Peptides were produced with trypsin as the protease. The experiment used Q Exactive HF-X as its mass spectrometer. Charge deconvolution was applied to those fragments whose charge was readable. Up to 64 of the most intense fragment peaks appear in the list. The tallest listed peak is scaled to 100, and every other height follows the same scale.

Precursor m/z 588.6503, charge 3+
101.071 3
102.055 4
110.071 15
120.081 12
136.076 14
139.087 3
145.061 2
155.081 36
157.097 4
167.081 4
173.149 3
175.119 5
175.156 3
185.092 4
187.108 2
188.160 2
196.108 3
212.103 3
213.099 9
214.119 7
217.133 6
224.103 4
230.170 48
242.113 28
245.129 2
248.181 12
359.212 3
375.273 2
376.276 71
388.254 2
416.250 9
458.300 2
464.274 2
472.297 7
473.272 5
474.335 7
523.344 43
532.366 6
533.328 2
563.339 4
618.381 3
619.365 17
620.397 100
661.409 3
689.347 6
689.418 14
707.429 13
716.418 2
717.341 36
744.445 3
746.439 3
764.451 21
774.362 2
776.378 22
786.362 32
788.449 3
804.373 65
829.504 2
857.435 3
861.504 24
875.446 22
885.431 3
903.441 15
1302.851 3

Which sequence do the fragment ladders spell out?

Converting the precursor at m/z 588.6503 (3+) to neutral mass gives 1762.929 Da.

y series, C-terminal residue first, counted from water plus a proton (19.018):
y1 376.276: +357.258 = K(+229.16)
y2 523.344: +147.068 = F
y3 620.397: +97.053 = P
y4 707.429: +87.032 = S
y5 764.451: +57.022 = G
y6 861.504: +97.053 = P
The last y ion falls 902.43 short of MH+, which corresponds to a gap that this step does not resolve

Starting from a proton (1.007), the b series reads from the N-terminus:
b1 416.250: +415.243 = W with the terminal +229.16
b2 473.272: +57.022 = G
b4 717.341: +244.069 = a gap (could be D + E, or M(+15.99) + P, in either order)
b5 804.373: +87.032 = S
b6 903.441: +99.068 = V

Reading, N- to C-terminus: (tmt)-WG[gap 244.069]SVPGSPFK(tmt) (unresolved stretches are given as masses).

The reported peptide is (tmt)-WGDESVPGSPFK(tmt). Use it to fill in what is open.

DE weighs 244.070, for the gap of 244.069.
The peptide's calculated mass is 1762.930 Da.

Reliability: almost certain
Fragment ions: 102.055 [imm(E)], 120.081 [imm(F)], 145.061 [internal GS], 155.081 [internal PG], 157.097 [internal SP-CO], 167.081 [internal SP-H2O], 185.092 [internal SP], 187.108 [internal SV], 217.133 [internal PF-CO], 224.103 [internal PGS-H2O], 230.170 [cleaved tag], 242.113 [internal PGS], 245.129 [internal PF], 376.276 [y1], 388.254 [a1], 416.250 [b1], 473.272 [b2], 523.344 [y2], 620.397 [y3], 689.347 [a4], 689.418 [y4-H2O], 707.429 [y4], 717.341 [b4], 746.439 [y5-H2O], 764.451 [y5], 776.378 [a5], 786.362 [b5-H2O], 804.373 [b5], 861.504 [y6], 875.446 [a6], 885.431 [b6-H2O], 903.441 [b6]